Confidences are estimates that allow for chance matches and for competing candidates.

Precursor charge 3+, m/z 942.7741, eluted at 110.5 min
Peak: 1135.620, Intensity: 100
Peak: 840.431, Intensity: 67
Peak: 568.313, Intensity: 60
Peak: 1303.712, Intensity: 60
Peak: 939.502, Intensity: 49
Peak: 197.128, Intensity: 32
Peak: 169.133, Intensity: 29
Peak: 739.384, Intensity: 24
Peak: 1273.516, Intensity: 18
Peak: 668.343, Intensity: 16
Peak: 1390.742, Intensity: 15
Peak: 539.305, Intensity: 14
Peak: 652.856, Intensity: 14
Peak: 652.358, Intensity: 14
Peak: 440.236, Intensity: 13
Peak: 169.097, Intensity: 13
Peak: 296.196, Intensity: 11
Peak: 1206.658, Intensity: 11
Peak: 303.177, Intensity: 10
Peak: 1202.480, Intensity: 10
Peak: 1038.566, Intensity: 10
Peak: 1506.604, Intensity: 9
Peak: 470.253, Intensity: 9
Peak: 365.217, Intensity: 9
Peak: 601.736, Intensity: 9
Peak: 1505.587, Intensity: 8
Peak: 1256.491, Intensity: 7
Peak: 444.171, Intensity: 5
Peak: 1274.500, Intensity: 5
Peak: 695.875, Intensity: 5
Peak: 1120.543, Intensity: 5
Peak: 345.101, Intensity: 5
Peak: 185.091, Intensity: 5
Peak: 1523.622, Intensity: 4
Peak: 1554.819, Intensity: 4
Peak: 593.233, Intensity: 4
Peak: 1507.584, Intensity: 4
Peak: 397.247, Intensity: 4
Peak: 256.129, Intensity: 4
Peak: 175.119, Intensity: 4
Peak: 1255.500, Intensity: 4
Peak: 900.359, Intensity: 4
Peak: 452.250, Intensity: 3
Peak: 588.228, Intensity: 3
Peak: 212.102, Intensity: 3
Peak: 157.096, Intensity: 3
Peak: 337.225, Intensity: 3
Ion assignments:
157.096  b2
169.097  int PA
169.133  int PV-CO
175.119  y1
185.091  int SP
197.128  int PV
212.102  int PN
256.129  int SPA
296.196  int PVV
303.177  y2
345.101  int GDGD
365.217  int PAPV
397.247  int PVVT
440.236  y3
444.171  b5
470.253  y8(2+)
539.305  y4
568.313  y10(2+)
588.228  b7
652.358  y12(2+)
652.856  y12(2+)+i
668.343  y5
695.875  y13(2+)
739.384  y6
840.431  y7
900.359  b10
939.502  y8
1038.566  y9
1135.620  y10
1202.480  b14
1206.658  y11
1255.500  b15-H2O
1256.491  b15-NH3
1273.516  b15
1303.712  y12
1390.742  y13
1505.587  b17-H2O
1506.604  b17-H2O+i
Likeliest peptide: VGDGDSGPNTGGMGAYSPAPVVTAEVHQR
P(correct): 0.99
Other candidates: none in contention
Modified residues: none | Formula: C118H184N36O43S | Bond coverage: 19 of 28 | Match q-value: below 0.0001 | Protein: Phosphoribosylamine--glycine ligase (purD, Q9HUV8) | Protein positions: 217-245 | Protein's organism: Pseudomonas aeruginosa | Neutral mass: 2825.300 Da

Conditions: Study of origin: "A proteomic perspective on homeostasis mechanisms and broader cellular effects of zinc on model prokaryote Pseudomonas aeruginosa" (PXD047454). The analysed material came from Pseudomonas aeruginosa PAO1. Experimental condition: material: cells; medium: M9 minimal medium; time: 16 h (mid-log phase). Peptides were produced with trypsin as the protease. Spectrometer: Q Exactive.